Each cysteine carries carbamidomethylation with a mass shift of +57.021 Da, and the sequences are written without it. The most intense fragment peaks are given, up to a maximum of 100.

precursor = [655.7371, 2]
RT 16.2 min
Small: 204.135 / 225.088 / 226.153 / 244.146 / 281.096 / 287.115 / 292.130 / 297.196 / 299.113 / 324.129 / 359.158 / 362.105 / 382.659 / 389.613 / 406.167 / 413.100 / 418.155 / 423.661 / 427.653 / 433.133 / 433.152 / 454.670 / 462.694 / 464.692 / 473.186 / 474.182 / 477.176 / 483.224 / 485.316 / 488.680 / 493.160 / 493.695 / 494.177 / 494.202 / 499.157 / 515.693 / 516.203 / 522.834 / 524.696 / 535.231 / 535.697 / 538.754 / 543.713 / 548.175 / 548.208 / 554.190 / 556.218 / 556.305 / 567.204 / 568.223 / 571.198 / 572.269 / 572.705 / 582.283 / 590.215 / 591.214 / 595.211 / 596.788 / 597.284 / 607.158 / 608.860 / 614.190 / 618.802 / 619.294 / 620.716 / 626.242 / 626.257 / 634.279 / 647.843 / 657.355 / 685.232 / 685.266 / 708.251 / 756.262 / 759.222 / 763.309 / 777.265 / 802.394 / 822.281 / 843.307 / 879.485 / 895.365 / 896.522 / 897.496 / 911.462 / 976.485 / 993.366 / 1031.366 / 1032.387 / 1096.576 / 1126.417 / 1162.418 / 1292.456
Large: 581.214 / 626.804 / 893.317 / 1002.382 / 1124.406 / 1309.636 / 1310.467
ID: ADMDDHAHHMM
Reliability: very high
Formula: C51H75N17O18S3
Matched intensity: 50%
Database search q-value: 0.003
Precursor neutral mass: 1309.460 Da
Termini: one end was not made by the enzyme
Stretches of unproven order: A1-D2
Identified fragments: 281.096 [y2]; 418.155 [y3]; 626.257 [y5]; 763.309 [y6]; 993.366 [y8]; 1124.406 [y9]; 433.133 [b4]; 548.175 [b5]; 685.232 [b6]; 756.262 [b7]; 893.317 [b8]; 515.693 [b9 2+]; 581.214 [b10 2+]; 1310.467 [parent]; 324.129 [DHA internal]; 406.167 [HHM internal]; 483.224 [HAHH internal]; 499.157 [MDDH internal]

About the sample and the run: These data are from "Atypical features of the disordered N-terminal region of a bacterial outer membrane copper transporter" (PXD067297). Biological source: Caulobacter vibrioides NA1000. Sample conditions: strain: NA1000; medium: PYE. Digestion was done with trypsin. The data come from timsTOF Pro.